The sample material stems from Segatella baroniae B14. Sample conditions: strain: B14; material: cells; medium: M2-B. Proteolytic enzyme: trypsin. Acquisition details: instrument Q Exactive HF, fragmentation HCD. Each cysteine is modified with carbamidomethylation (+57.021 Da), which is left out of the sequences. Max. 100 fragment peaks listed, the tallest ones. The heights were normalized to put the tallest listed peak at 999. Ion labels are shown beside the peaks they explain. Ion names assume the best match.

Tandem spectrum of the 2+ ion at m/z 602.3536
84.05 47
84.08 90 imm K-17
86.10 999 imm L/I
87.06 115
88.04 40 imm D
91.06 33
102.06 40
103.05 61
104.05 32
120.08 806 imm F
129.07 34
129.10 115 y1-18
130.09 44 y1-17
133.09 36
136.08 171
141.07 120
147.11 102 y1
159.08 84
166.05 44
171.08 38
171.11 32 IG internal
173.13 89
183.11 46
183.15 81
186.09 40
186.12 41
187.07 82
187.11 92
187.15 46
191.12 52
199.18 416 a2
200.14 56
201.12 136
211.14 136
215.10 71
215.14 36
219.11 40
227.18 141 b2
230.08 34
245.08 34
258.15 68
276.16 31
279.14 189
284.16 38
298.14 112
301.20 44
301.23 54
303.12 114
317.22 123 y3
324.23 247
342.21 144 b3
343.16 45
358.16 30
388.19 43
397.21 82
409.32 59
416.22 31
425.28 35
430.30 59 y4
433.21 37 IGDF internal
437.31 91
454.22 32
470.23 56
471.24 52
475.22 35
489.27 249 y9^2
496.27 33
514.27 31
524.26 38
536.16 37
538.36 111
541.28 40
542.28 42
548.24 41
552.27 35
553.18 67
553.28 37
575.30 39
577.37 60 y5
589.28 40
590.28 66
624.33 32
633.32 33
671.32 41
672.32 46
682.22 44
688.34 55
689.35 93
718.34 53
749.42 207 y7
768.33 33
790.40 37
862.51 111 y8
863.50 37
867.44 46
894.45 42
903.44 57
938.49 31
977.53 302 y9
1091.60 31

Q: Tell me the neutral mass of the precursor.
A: Using (m/z − 1.00728) × 2, the mass is 1202.693 Da.

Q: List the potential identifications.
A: LLDIGDFIGIK, very high, 99%

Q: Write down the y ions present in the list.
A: y1, y3, y4, y5, y7, y8 and y9.

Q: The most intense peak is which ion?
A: The peak at m/z 86.10 is assigned to imm L/I, which represents the immonium ion of leucine or isoleucine.

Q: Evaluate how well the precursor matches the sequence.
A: m/z calculated: 602.3528. Resulting error: +1.3 ppm.

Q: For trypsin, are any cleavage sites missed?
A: Count: 0.